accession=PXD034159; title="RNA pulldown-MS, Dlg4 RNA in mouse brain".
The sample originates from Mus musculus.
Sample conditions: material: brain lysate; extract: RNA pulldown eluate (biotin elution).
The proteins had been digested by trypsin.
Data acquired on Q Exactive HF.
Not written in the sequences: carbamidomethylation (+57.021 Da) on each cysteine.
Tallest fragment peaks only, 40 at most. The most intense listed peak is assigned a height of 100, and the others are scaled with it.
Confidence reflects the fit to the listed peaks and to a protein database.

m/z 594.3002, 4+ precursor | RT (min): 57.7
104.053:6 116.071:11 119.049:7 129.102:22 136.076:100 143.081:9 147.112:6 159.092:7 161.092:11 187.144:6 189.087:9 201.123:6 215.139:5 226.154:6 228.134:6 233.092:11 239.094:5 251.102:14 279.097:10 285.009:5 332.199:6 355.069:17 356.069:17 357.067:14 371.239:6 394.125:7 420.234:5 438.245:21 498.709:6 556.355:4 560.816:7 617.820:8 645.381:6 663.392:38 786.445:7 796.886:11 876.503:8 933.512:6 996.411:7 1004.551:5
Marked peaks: 147.112: y1 +K, 438.245: y4 +PGH, 663.392: y6 +PK, 332.199: y6 2+, 876.503: y8 +NV, 560.816: y10 2+ +ML, 279.097: b2 +YD, 394.125: b3 +D, 129.102: y1-H2O, 420.234: y4-H2O, 251.102: a2, 187.144: internal-TL-CO, 215.139: internal-TL, 226.154: internal-PK, 228.134: internal-LN, 104.053: Imm-M, 136.076: Imm-Y
Best candidate: YDDLKEEM[Oxidation]TLMLNVPKPGHK, leaning, 80%; else YDDLKEEMTLM[Oxidation]LNVPKPGHK, doubtful, 10%
Organism: Mus musculus